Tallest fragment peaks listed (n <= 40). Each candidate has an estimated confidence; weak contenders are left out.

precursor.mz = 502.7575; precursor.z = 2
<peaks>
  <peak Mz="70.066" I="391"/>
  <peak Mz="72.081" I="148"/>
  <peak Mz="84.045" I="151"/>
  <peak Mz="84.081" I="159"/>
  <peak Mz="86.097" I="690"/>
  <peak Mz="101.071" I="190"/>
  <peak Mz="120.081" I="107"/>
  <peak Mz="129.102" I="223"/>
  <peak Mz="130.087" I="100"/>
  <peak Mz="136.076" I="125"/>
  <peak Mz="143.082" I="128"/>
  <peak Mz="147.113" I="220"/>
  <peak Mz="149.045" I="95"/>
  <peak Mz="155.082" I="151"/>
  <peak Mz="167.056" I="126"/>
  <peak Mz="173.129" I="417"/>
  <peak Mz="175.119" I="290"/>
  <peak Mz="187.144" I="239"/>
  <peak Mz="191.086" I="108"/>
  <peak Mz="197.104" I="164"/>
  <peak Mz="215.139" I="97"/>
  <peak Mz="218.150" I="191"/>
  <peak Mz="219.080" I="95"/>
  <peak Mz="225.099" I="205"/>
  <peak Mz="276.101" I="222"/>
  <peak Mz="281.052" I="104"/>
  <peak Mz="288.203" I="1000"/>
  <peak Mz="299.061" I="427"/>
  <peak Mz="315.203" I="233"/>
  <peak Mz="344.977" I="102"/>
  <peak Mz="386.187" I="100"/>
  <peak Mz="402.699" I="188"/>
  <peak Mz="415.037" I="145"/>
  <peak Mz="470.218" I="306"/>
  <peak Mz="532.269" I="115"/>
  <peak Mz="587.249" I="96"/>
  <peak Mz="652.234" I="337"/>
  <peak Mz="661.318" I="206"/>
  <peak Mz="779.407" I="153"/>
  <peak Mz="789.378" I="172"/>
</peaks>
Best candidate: SLPAM[+15.9949]VGDAK, probability 90%
Modifications: oxidation on M5; Formula: C42H73N11O15S; Theoretical neutral mass: 1003.5008 Da; Precursor mass error: -0.4 ppm; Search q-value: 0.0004; From protein: Vinculin (Vinc, O46037); Measured neutral mass: 1003.500 Da; Order not shown by the fragments: S1-L2, P3-D8
Annotation:
70.066  immonium P
72.081  immonium V
84.081  immonium K-17
86.097  immonium L/I
129.102  y1-18
130.087  y1-17
147.113  y1
173.129  a2
218.150  y2
402.699  y8(2+)
587.249  internal PAM[+15.9949]VGD

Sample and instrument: Species: Drosophila melanogaster. Sample conditions: material: flight muscle. Peptides were produced with trypsin as the protease. Instrument: Q Exactive HF; fragmentation: HCD.